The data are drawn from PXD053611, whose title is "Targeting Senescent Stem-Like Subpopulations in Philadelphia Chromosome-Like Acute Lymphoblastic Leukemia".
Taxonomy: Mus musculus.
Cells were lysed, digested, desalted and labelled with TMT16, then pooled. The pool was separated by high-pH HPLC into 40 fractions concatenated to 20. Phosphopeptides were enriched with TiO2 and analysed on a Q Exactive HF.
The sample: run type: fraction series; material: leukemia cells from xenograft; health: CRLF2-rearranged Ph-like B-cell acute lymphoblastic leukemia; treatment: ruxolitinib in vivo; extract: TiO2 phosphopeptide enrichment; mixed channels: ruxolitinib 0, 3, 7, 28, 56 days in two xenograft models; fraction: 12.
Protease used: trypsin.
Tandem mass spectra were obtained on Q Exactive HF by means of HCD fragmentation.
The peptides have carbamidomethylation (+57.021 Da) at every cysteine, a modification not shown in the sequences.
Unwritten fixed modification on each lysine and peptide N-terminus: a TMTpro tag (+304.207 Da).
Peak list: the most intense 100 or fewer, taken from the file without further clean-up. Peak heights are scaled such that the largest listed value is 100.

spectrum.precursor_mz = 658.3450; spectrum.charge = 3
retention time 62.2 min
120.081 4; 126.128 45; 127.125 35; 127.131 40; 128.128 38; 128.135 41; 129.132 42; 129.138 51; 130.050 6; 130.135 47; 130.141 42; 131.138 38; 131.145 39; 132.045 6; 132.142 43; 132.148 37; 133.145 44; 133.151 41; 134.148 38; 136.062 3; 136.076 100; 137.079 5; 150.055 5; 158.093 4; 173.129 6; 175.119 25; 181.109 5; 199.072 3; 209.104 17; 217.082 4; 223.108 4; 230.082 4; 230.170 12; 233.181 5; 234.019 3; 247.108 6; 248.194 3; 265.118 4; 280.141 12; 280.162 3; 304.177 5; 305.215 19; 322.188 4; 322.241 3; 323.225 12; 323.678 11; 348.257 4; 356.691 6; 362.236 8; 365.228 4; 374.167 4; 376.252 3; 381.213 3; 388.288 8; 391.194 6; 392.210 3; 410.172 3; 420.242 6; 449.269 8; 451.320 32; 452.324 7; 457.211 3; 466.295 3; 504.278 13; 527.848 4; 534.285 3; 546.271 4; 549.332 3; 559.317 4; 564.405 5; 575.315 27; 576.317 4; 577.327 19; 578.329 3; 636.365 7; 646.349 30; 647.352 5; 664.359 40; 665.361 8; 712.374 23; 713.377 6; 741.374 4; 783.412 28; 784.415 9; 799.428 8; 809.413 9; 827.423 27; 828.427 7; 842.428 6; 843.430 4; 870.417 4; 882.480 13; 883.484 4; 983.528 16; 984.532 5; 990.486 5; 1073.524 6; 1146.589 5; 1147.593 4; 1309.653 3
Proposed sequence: GSQSYYTVAHAISER
ID confidence: 0.90
Elemental formula: C80[13C]7H134N22[15N]2O28; Calculated monoisotopic mass: 1971.9975 Da; Mass error: +7.9 ppm; Intensity explained: 86%; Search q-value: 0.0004; From protein: SWI/SNF-related matrix-associated actin-dependent regulator of chromatin subfamily A member 2 (Smarca2, Q6DIC0); Measured neutral mass: 1972.013 Da; Order not fixed by the main ion series: S13-E14
Peak labels: 126.128 reporter ion, 127.125 reporter ion, 127.131 reporter ion, 128.128 reporter ion, 128.135 reporter ion, 129.132 reporter ion, 129.138 reporter ion, 130.135 reporter ion, 130.141 reporter ion, 131.138 reporter ion, 131.145 reporter ion, 132.142 reporter ion, 132.148 reporter ion, 133.145 reporter ion, 133.151 reporter ion, 134.148 reporter ion, 136.076 imm Y, 137.079 imm Y isotope, 158.093 y1-NH3, 175.119 y1, 181.109 AH-CO internal, 199.072 SE-H2O internal, 209.104 AH internal, 217.082 SE internal, 247.108 YT-H2O internal, 265.118 YT internal, 280.141 AHA internal, 305.215 intact tag, 322.188 HAI internal, 356.691 y6++, 362.236 b1, 374.167 y3-NH3, 391.194 y3, 392.210 y7++, 449.269 b2, 504.278 y4, 549.332 a3, 559.317 b3-H2O, 575.315 y5, 576.317 y5 isotope, 577.327 b3, 578.329 b3 isotope, 636.365 a4, 646.349 b4-H2O, 647.352 b4-H2O isotope, 664.359 b4, 665.361 b4 isotope, 712.374 y6, 713.377 y6 isotope, 783.412 y7, 784.415 y7 isotope, 799.428 a5, 809.413 b5-H2O, 827.423 b5, 828.427 b5 isotope, 882.480 y8, 883.484 y8 isotope, 983.528 y9, 984.532 y9 isotope, 990.486 b6, 1073.524 b7-H2O, 1146.589 y10, 1147.593 y10 isotope, 1309.653 y11